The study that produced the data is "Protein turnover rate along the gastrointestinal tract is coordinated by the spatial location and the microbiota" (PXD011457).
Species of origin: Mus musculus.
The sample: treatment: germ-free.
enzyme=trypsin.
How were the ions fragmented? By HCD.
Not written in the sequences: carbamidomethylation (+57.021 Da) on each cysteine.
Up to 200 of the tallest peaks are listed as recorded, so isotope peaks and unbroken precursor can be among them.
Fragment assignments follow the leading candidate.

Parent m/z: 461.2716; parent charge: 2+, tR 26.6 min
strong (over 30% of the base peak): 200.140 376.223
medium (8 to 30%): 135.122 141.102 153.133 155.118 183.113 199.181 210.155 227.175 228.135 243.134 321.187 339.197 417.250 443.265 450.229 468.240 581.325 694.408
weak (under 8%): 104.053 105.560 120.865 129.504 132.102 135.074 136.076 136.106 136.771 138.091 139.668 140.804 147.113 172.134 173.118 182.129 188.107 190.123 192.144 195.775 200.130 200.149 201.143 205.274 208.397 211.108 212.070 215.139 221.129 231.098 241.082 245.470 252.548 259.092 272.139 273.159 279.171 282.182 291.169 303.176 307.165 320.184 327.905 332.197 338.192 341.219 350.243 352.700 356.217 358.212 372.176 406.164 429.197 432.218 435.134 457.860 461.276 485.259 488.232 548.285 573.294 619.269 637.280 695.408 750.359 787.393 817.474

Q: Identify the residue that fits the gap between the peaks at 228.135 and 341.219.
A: The spacing of 113.084 matches leucine or isoleucine (L/I), whose residue mass is 113.084.

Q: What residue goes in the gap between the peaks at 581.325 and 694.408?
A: With a residue mass of 113.084, leucine or isoleucine (L/I) matches the gap of 113.083.

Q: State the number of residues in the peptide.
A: Peptide length = 8 residues.

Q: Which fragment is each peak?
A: 200.140 [a2], 210.155 [y2], 694.408 [y6], 581.325 [y5], 321.187 [y3-H2O], 339.197 [y3], 450.229 [y4-H2O], 468.240 [y4], 135.122 [y1-H2O], 228.135 [b2], 199.181 [int II-CO], 227.175 [int II], 243.134 [int LE], 153.133 [y1], 192.144 [y2-H2O], 215.139 [int LE-CO], 372.176 [int LEE], 136.106 [y1-NH3], 356.217 [int ILE], 241.082 [int EE-H2O], 341.219 [b3], 485.259 [int ILEE], 201.143 [a2 13C], 231.098 [int EE-CO], 429.197 [int LEEG], 291.169 [y5++], 259.092 [int EE], 211.108 [b2-NH3], 695.408 [y6 13C]

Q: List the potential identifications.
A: NIILEEGK[+6.0201]
How sure: 0.99

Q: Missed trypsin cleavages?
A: There are none.